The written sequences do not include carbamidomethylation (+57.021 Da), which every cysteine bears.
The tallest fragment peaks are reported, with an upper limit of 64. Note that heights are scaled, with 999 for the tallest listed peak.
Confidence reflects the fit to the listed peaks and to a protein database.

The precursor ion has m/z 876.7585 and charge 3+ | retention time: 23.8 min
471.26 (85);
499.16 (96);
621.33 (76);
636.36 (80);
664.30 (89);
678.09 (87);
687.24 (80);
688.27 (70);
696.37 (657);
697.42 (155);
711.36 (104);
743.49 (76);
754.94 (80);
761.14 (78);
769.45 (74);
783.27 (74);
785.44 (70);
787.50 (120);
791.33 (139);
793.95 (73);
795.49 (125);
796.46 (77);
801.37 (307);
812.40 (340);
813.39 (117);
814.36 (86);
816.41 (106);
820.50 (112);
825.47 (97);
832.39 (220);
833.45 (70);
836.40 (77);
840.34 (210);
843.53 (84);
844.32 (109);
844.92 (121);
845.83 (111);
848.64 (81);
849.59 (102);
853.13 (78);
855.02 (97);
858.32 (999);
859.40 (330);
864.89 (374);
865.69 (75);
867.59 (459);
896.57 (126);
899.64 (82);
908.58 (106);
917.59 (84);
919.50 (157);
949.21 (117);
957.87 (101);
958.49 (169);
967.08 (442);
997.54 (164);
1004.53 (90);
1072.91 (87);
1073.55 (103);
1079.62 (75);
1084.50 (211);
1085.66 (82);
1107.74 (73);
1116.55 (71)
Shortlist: {"GPNQSHGIGTASWNHSTTVPQPQAR": 0.99}
Mods: none; Formula: C111H170N38O37; Theoretical neutral mass: 2627.2589 Da; Bonds covered: 11 of 24; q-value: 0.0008; Precursor neutral mass: 2627.254 Da
Assigned peaks: 471.26 is y4, 621.33 is b6, 696.37 is y6, 697.42 is y6 isotope, 791.33 is b8, 795.49 is y7, 796.46 is y7 isotope, 816.41 is b16++, 840.34 is y15++, 896.57 is y8, 908.58 is b18-H2O++, 917.59 is b18++, 919.50 is y17++, 967.08 is b19++, 997.54 is y9, 1004.53 is y19++, 1072.91 is y20++, 1079.62 is b21++, 1084.50 is y10, 1085.66 is y10 isotope, 1116.55 is y21++

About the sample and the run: Sample conditions: run type: standard; material: synthetic tryptic peptide pool. Fragmentation was carried out by CID, with Orbitrap Fusion ETD as the instrument. Fragment tolerance: 0.5 m/z. No biological sample was used; the peptides were synthesised.